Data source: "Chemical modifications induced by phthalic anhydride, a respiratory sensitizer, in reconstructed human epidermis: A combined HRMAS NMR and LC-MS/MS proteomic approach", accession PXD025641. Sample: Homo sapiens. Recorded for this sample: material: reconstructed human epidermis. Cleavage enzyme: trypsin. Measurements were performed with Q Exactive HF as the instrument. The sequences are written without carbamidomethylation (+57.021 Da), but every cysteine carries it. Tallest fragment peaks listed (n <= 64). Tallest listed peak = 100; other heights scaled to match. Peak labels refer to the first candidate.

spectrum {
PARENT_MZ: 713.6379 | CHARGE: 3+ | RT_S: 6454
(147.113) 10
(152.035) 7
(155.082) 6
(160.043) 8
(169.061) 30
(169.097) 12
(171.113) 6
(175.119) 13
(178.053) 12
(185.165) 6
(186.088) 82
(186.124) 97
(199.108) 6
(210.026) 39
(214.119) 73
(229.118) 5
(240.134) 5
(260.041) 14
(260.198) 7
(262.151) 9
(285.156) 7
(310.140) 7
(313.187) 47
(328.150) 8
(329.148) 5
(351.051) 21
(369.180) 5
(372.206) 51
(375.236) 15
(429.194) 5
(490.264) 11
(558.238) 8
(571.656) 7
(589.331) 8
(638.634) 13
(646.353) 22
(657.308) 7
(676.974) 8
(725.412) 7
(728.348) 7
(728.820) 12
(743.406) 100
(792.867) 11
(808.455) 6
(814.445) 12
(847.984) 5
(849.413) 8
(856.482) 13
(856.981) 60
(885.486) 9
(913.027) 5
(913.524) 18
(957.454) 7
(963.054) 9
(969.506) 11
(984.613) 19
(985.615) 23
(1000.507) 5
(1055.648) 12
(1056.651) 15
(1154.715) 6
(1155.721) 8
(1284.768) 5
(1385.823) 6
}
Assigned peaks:
175.119  y1
262.151  y2
375.236  y3
490.264  y4
589.331  y5
646.353  y6
743.406  y7
372.206  y7++
814.445  y8
885.486  y9
1000.507  y10
186.088  b2
285.156  b3
728.348  y14-H2O++
169.061  b2-NH3
214.119  VGG internal
240.134  AAP internal
313.187  VNV internal
369.180  PGVD internal
Peptide matches:
1. GQVGGDVNVEMDAAPGVDLSR plus an iron(III) ion in place of three protons (+52.911 Da), site not determined (strong)
Protein match: Keratin, type I cytoskeletal 14 (KRT14, P02533)
Observed mass: 2137.892 Da